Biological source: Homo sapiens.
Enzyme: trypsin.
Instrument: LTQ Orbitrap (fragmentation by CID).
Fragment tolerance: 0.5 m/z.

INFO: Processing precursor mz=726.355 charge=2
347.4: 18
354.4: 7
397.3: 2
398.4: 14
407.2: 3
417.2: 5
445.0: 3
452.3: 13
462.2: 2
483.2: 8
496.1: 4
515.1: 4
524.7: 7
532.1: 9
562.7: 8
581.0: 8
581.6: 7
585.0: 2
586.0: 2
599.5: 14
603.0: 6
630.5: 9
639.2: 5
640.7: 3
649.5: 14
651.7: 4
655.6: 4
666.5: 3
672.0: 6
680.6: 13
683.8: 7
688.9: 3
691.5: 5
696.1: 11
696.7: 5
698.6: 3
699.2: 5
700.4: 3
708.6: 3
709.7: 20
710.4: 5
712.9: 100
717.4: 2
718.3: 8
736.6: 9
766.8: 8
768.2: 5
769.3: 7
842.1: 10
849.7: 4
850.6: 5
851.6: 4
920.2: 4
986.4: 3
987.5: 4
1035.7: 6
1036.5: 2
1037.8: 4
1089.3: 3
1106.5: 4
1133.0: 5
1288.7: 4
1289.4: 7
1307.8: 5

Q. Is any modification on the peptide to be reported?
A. No reportable modification.

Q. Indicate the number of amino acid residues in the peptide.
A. Length: 14 residues.

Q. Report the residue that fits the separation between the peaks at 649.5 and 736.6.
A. The residue mass of serine (S) is 87.0, which matches the gap of 87.1.

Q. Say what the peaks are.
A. 347.4 is y3+ +SLK, 649.5 is y6+ +SNT, 736.6 is y7+ +S, 849.7 is y8+ +L, 1035.7 is y10+ +DA, 417.2 is b4+, 532.1 is b5+ +D, 630.5 is y12-H2O++, 698.6 is b7-H2O+, 986.4 is b10-H2O+, 987.5 is b10-NH3+, 1288.7 is b13-NH3+, 718.3 is p-NH3++, 1036.5 is y10+ iso1

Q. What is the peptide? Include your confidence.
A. SSNQDALSSNTSLK
Est. probability: 0.99
Other contenders: none close

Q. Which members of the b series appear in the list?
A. b4 and b5.

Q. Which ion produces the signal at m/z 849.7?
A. m/z: 849.7 | Ion: y8+ | Description: the last 8 residues (LSSNTSLK), charge 1+

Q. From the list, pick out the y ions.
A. y3, y6, y7, y8 and y10.